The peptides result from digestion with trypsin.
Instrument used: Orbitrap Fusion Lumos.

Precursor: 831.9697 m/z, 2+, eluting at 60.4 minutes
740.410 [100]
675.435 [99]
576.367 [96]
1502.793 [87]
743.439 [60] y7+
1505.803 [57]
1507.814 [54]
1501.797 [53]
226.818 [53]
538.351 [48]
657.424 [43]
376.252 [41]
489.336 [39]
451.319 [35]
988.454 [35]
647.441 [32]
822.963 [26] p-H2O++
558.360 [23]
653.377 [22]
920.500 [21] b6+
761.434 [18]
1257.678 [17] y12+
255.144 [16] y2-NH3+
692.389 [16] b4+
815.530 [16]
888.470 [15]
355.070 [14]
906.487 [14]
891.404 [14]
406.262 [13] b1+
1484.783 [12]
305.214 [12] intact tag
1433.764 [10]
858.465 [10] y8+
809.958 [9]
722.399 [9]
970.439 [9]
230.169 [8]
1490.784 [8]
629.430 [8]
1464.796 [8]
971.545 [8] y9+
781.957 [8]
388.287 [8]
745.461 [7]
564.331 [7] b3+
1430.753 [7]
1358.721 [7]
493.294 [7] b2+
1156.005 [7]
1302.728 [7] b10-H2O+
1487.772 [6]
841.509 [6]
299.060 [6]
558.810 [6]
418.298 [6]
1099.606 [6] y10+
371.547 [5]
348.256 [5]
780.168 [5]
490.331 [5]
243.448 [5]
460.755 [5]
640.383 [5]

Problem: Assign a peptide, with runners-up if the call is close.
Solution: (+304.21)-TSAQLDLTVSAPR (99%)

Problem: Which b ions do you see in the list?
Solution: b1, b2, b3, b4 and b6.